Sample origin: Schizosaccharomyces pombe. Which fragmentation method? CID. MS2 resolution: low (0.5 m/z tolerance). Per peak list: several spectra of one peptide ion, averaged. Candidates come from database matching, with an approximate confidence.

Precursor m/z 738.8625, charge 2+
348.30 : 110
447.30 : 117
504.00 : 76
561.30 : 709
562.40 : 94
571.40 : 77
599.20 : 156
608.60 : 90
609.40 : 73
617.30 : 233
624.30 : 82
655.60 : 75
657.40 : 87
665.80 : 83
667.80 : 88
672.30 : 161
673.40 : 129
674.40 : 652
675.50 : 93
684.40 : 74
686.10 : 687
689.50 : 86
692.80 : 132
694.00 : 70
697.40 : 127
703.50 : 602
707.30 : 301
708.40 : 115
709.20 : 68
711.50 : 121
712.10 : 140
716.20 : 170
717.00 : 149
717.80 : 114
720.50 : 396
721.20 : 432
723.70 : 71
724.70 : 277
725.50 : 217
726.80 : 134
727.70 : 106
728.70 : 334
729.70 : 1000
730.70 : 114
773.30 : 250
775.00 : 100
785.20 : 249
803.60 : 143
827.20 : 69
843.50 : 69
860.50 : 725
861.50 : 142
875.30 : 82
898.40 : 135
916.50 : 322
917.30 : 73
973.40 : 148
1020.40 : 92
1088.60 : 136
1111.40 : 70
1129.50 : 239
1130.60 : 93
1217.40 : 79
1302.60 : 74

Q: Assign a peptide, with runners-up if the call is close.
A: DGSEDISVLNVNSK
P(correct): 0.99
Lower-ranked matches: -

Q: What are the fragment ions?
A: [(729.70, "precursor-H2O^2"), (860.50, "y8"), (561.30, "y5"), (674.40, "y6"), (916.50, "b9"), (773.30, "y7"), (785.20, "b8-H2O"), (1129.50, "b11"), (617.30, "b6"), (599.20, "b6-H2O"), (973.40, "y9"), (861.50, "y8 M+1"), (1088.60, "y10"), (898.40, "b9-H2O"), (447.30, "y4"), (348.30, "y3"), (562.40, "y5 M+1"), (1130.60, "b11 M+1"), (675.50, "y6 M+1"), (657.40, "y6-NH3"), (504.00, "b5"), (1302.60, "a13"), (1111.40, "b11-H2O"), (843.50, "y8-NH3")]

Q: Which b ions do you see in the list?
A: b5, b6, b9 and b11.

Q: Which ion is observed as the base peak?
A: m/z 729.70 is labelled precursor-H2O^2, which refers to the whole peptide after loss of water.

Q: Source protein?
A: Uncharacterized NOC2 family protein C1B3.09c (SPAC1B3.09c, O13874), residues 77 to 90.